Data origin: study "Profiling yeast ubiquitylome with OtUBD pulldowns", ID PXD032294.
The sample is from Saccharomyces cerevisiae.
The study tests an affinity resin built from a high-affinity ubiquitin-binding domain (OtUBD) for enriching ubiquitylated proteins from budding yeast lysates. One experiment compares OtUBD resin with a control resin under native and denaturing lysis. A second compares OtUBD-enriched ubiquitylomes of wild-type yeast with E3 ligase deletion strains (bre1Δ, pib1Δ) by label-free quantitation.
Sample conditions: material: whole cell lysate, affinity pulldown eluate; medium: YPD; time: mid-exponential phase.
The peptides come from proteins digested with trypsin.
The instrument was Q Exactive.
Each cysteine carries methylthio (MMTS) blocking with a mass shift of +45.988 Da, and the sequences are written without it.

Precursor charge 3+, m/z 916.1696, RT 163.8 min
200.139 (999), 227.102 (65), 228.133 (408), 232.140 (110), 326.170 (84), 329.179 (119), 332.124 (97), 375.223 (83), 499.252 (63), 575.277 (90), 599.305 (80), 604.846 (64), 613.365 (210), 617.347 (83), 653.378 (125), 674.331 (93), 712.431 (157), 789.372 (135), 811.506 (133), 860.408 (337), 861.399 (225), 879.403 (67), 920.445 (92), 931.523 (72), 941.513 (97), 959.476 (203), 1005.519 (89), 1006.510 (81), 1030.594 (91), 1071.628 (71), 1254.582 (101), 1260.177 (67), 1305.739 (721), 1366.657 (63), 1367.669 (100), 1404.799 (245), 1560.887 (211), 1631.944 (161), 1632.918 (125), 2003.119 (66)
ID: NITSTQVEELAGVVPHDILIEIVEK (90%)
PTMs: none
Error: +2.5 ppm
Explained intensity: 56%
Cleavages seen: 11 of 24
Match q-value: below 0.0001
Measured neutral mass: 2745.487 Da
Marked peaks:
200.139 999 a2
227.102 65 n/a
228.133 408 b2
232.140 110 n/a
326.170 84 n/a
329.179 119 b3
332.124 97 n/a
375.223 83 y3
499.252 63 b5-H2O
575.277 90 n/a
599.305 80 n/a
604.846 64 y10^2
613.365 210 n/a
617.347 83 y5
653.378 125 y11^2
674.331 93 n/a
712.431 157 y6-H2O
789.372 135 n/a
811.506 133 n/a
860.408 337 n/a
861.399 225 n/a
879.403 67 n/a
920.445 92 n/a
931.523 72 n/a
941.513 97 n/a
959.476 203 n/a
1005.519 89 n/a
1006.510 81 n/a
1030.594 91 n/a
1071.628 71 y9
1254.582 101 n/a
1260.177 67 y23^2
1305.739 721 y11
1366.657 63 n/a
1367.669 100 n/a
1404.799 245 y12
1560.887 211 y14
1631.944 161 y15
1632.918 125 n/a
2003.119 66 y18